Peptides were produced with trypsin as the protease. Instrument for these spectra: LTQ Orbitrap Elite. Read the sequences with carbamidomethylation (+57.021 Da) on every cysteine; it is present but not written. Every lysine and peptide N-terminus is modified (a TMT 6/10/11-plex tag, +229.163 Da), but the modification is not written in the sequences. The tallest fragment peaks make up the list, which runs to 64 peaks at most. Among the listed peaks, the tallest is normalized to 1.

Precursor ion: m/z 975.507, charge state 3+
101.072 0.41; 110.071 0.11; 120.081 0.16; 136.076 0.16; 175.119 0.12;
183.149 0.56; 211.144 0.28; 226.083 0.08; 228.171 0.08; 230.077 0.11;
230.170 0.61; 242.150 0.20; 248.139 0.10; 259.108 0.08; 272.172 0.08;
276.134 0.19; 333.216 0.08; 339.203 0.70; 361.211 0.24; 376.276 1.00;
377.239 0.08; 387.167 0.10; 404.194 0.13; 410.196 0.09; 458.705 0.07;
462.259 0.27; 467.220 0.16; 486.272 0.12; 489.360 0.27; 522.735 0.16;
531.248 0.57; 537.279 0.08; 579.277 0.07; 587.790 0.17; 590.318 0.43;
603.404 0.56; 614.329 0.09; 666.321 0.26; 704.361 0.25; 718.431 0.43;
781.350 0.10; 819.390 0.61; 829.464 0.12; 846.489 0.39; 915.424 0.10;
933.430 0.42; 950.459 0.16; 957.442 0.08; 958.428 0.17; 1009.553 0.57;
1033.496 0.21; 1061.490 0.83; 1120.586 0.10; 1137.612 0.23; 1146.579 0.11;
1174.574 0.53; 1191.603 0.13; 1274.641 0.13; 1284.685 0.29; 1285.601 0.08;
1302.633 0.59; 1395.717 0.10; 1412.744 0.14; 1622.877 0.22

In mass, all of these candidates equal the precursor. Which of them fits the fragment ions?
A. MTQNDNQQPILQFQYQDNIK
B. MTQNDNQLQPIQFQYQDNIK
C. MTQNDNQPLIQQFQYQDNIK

B. In terms of matched b and y ions, the counts are 16 for A, 19 for B and 16 for C.

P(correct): 99%
Identified fragments: 376.28 [y1], 489.36 [y2], 603.40 [y3], 718.43 [y4], 846.49 [y5], 1009.55 [y6], 1137.61 [y7], 1284.69 [y8], 1412.74 [y9], 1622.88 [y11], 361.21 [b1], 462.26 [b2], 590.32 [b3], 704.36 [b4], 819.39 [b5], 933.43 [b6], 1061.49 [b7], 1174.57 [b8], 1302.63 [b9], 829.46 [y5-17], 1120.59 [y7-17], 1395.72 [y9-17], 915.42 [b6-18], 1285.60 [b9-17], 333.22 [a1], 1033.50 [a7], 1146.58 [a8], 1274.64 [a9], 183.15 [internal PI-28], 211.14 [internal PI], 230.08 [internal ND], 242.15 [internal QL], 248.14 [internal QF-28], 276.13 [internal QF], 339.20 [internal LQP], 404.19 [internal QFQ], 486.27 [internal PIQF], 614.33 [internal PIQFQ], 101.07 [imm(Q)], 120.08 [imm(F)], 136.08 [imm(Y)], 230.17 [intact tag]